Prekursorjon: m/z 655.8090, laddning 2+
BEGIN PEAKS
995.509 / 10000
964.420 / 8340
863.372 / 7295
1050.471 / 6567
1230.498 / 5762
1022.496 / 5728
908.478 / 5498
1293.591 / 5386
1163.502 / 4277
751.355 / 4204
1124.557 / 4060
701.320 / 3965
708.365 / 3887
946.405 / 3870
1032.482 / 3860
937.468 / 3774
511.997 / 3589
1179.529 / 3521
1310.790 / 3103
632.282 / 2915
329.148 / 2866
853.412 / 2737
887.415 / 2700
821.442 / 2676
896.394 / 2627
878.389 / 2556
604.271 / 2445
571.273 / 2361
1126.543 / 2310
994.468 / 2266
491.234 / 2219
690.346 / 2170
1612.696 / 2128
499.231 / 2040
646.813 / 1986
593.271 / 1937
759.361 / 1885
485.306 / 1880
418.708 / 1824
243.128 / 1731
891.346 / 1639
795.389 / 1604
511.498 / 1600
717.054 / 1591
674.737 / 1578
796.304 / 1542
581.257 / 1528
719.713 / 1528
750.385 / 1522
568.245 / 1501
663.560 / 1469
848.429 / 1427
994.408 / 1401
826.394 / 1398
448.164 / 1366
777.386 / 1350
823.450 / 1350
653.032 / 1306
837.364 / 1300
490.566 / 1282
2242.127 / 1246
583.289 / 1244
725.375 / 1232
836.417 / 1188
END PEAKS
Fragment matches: [(243.13, "y2-H2O"), (581.26, "b10-H2O 2+"), (646.81, "precursor-H2O 2+"), (690.35, "y5-H2O"), (708.37, "y5"), (759.36, "b7"), (821.44, "y6"), (887.42, "b8"), (908.48, "y7"), (995.51, "y8"), (1022.50, "a9"), (1032.48, "b9-H2O"), (1050.47, "b9"), (1124.56, "y9"), (1179.53, "b10")]
Potential peptides:
1) GEESSIRQYEL 99%
Mods: none | Molecular formula: C55H87N15O22 | Error: -8.8 ppm | Explained intensity: 32% | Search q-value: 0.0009 | Protein's organism: Homo sapiens | Residues the ladder does not order: G1-E2

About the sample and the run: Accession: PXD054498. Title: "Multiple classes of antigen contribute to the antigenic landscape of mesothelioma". The sample was obtained from Homo sapiens. Protease treatment was omitted before the peptides were measured. Acquisition was done on Bruker Daltonics timsTOF series.